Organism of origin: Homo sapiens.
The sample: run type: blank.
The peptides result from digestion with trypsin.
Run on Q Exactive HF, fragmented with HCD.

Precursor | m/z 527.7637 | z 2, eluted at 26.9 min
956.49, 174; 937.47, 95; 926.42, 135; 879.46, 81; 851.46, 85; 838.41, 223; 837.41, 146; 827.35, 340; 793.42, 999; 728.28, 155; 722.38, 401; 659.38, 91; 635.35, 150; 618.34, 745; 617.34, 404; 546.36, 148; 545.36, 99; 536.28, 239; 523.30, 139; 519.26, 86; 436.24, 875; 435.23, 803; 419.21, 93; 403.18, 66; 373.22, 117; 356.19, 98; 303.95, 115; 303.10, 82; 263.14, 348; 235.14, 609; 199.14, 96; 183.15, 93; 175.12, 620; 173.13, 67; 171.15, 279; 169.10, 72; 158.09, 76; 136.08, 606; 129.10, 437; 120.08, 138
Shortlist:
1. KVVFC[Carbamidomethyl]MDR - 90%
Modified residues: carbamidomethylation on C5
Theoretical neutral mass: 1053.5100 Da
Mass error: +2.7 ppm
Intensity explained: 15%
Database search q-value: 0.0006
Source protein: DnaJ homolog subfamily C member 7 (DNAJC7, Q99615)
Location: 160-167
Organism: Homo sapiens
Observed mass: 1053.513 Da
Residues whose order the peaks leave open: F4-D7
Peak assignments:
956.49, 174 none; 937.47, 95 none; 926.42, 135 y7; 879.46, 81 none; 851.46, 85 none; 838.41, 223 none; 837.41, 146 none; 827.35, 340 y6; 793.42, 999 none; 728.28, 155 y5; 722.38, 401 none; 659.38, 91 none; 635.35, 150 none; 618.34, 745 none; 617.34, 404 none; 546.36, 148 none; 545.36, 99 none; 536.28, 239 none; 523.30, 139 none; 519.26, 86 precursor-NH3(2+); 436.24, 875 none; 435.23, 803 none; 419.21, 93 none; 403.18, 66 none; 373.22, 117 none; 356.19, 98 none; 303.95, 115 none; 303.10, 82 none; 263.14, 348 none; 235.14, 609 none; 199.14, 96 none; 183.15, 93 none; 175.12, 620 y1; 173.13, 67 none; 171.15, 279 none; 169.10, 72 none; 158.09, 76 y1-NH3; 136.08, 606 none; 129.10, 437 none; 120.08, 138 imm. F